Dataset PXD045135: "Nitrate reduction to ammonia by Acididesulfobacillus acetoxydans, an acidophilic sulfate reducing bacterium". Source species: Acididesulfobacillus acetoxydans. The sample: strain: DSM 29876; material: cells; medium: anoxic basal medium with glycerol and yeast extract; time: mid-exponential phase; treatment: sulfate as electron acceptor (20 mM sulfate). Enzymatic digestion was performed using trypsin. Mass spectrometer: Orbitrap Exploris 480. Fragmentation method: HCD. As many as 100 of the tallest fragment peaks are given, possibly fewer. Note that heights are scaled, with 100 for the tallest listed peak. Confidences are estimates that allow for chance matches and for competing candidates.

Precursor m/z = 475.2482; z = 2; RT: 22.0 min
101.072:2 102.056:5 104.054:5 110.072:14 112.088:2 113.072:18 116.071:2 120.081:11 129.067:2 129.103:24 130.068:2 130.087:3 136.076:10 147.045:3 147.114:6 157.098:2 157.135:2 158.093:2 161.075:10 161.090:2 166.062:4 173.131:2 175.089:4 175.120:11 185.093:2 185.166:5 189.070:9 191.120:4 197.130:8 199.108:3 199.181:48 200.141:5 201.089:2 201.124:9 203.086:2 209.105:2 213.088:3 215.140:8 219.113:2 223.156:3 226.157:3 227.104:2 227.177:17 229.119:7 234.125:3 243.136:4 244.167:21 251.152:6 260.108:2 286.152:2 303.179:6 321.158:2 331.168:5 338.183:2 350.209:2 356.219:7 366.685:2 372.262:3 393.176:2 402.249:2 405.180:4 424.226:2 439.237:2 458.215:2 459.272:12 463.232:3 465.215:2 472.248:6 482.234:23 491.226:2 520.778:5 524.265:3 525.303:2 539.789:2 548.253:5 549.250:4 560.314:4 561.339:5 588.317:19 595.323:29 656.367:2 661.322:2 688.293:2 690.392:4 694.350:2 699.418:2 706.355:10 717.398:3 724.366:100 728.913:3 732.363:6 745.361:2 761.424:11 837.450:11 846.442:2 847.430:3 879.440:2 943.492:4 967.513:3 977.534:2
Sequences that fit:
  GMAEGFIPK, good, 90%
Modifications: none
Chemical formula: C43H68N10O12S
Theoretical neutral mass: 948.4739 Da
Explained intensity: 18%
Cleavages seen: 5 of 8
Precursor neutral mass: 948.482 Da
Explained peaks: 102.056: immonium E, 104.054: immonium M, 120.081: immonium F, 129.103: y1-H2O, 130.087: y1-NH3, 147.114: y1, 161.075: a2, 189.070: b2, 226.157: y2-H2O, 244.167: y2, 260.108: b3, 561.339: y5, 690.392: y6, 761.424: y7
Probable second peptide in the scan: LIEIGSYR, 2+, precursor 475.77. Ions: 175.120: y1, 227.177: b2, 338.183: y2, 356.219: b3, 595.323: y5, 724.366: y6, 837.450: y7